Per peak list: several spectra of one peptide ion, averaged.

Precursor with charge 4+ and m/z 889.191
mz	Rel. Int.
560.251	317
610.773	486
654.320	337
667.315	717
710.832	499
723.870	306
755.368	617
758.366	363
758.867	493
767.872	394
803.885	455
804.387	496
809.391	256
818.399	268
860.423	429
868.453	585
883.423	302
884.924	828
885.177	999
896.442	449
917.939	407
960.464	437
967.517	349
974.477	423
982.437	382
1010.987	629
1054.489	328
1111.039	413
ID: KGEDLFYEHTLSLTEALC(+57.02)GFQFVLTHLDNR
Probability correct: 0.90
PTMs: carbamidomethylation on C18; Monoisotopic mass: 3552.7348 Da; Bond coverage: 14 of 29
Fragment ions:
654.320	y(5)+
755.368	y(6)+
868.453	y(7)+
967.517	y(8)+
723.870	y(12)++
803.885	y(13)++
860.423	y(14)++
960.464	y(16)++
1010.987	y(17)++
1111.039	y(19)++
982.437	b(8)+
560.251	b(9)++
610.773	b(10)++
667.315	b(11)++
710.832	b(12)++
917.939	b(16)++
974.477	b(17)++
1054.489	b(18)++
758.366	b(13)-H2O++
758.867	b(13)-NH3++
809.391	b(14)-NH3++
884.924	prec-NH3++++
804.387	y(13)++ isotope
885.177	prec-NH3++++ isotope

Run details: The sample was taken from Zea mays. Fragmentation used: CID.